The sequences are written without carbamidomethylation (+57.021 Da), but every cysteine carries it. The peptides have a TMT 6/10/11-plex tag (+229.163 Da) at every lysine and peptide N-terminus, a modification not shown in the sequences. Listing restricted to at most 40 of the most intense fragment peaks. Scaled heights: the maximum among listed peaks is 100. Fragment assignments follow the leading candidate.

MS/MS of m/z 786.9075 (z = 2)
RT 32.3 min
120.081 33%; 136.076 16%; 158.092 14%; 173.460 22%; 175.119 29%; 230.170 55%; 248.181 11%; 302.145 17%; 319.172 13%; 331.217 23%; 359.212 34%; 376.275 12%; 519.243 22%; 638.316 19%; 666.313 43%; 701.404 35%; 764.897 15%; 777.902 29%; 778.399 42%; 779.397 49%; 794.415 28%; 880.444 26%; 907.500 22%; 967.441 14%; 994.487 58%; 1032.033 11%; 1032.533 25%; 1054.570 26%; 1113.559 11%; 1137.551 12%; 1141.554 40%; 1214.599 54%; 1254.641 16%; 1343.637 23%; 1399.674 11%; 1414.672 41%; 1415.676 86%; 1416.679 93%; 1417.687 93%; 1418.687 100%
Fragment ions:
mz,ion
175.12,y(1)+ +R
319.17,y(3)+ +SG
794.42,y(7)+
907.50,y(8)+ +I
1054.57,y(9)+ +F
1214.60,y(10)+ +C
359.21,b(1)+ +E
519.24,b(2)+ +C
666.31,b(3)+ +F
779.40,b(4)+ +I
880.44,b(5)+ +T
994.49,b(6)+ +N
1141.55,b(7)+ +F
1254.64,b(8)+ +I
158.09,y(1)-NH3+
302.15,y(3)-NH3+
331.22,a(1)+
638.32,a(3)+
1113.56,a(7)+
777.90,parent-H2O++
778.40,parent-NH3++
120.08,F immonium
230.17,intact tag
ID: ECFITNFISGR
Assignment confidence: 0.99
Could also be: none
Modifications: only the fixed ones; Chemical formula: C67[13C]4H110N17[15N]O20S; Theoretical neutral mass: 1571.7969 Da; Backbone bonds with an ion: 9 of 10; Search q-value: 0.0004; Protein: Sterile alpha motif domain-containing protein 15 (SAMD15, Q9P1V8); Precursor neutral mass: 1571.800 Da; Order not fixed by the main ion series: S9-G10

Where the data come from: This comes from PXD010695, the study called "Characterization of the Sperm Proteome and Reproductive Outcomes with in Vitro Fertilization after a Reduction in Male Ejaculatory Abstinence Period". organism=Homo sapiens. Sample conditions: material: sperm from semen; clinical group: normal. enzyme=trypsin. Instrument: Orbitrap Fusion; fragmentation: HCD.